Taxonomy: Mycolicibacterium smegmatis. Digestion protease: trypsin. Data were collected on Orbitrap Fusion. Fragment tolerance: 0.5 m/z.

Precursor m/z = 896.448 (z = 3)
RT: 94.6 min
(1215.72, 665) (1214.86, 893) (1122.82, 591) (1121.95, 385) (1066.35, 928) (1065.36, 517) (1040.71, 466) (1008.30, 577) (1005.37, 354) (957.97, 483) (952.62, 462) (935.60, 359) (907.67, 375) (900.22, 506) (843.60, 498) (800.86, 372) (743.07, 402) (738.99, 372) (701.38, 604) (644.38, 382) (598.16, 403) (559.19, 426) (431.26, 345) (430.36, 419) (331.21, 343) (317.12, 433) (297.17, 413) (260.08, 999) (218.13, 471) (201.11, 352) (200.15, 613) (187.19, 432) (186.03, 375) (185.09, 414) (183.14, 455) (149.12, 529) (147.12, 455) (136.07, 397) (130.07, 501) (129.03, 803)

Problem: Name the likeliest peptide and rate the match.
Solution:
1. MQGQLDTDLSDLGRDQAAAAAEVLAK (0.99)

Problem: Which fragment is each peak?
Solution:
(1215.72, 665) [?] (1214.86, 893) [y24(2+)] (1122.82, 591) [?] (1121.95, 385) [y22(2+)] (1066.35, 928) [?] (1065.36, 517) [b21(2+) or y21(2+)] (1040.71, 466) [?] (1008.30, 577) [y20(2+)] (1005.37, 354) [?] (957.97, 483) [y19(2+)] (952.62, 462) [?] (935.60, 359) [?] (907.67, 375) [?] (900.22, 506) [y18(2+)] (843.60, 498) [y17(2+) or y9] (800.86, 372) [?] (743.07, 402) [?] (738.99, 372) [?] (701.38, 604) [y7] (644.38, 382) [?] (598.16, 403) [?] (559.19, 426) [y5] (431.26, 345) [?] (430.36, 419) [y4] (331.21, 343) [y3] (317.12, 433) [b3] (297.17, 413) [?] (260.08, 999) [b2] (218.13, 471) [y2] (201.11, 352) [?] (200.15, 613) [y2-H2O] (187.19, 432) [?] (186.03, 375) [?] (185.09, 414) [?] (183.14, 455) [?] (149.12, 529) [?] (147.12, 455) [y1] (136.07, 397) [?] (130.07, 501) [?] (129.03, 803) [?]

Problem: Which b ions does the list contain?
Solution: b2 and b3.